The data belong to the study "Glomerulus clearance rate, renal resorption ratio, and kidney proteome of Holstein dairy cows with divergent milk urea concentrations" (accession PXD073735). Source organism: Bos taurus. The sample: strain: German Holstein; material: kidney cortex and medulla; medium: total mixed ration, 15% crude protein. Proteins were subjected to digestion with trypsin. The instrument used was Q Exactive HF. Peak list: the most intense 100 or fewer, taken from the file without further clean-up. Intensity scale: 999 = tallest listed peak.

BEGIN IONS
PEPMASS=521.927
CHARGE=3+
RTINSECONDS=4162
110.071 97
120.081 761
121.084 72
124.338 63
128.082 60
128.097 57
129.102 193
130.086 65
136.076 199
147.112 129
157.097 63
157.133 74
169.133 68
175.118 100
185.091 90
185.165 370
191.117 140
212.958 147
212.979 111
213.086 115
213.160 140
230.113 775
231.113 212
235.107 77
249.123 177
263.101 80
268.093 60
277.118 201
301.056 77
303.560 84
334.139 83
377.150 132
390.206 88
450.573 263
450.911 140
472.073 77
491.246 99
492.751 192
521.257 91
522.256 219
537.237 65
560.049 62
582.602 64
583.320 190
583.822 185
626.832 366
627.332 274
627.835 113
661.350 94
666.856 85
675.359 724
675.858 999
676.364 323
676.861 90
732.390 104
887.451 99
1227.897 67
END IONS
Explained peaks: 147.112: y1+; 491.246: y4+; 661.350: y6+; 887.451: y8+; 492.751: y9++; 334.139: b3+; 129.102: y1-H2O+; 130.086: y1-NH3+; 191.117: a2+; 120.081: imm. F; 121.084: imm. F M+1
Plausible peptides:
1. AFDFVPPEAVSEQK (confidence 90%)
PTMs: none
Molecular formula: C72H106N16O23
Share of listed intensity explained: 19%
Bonds covered: 6 of 13
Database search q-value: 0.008
Species: Bos taurus
Observed mass: 1562.759 Da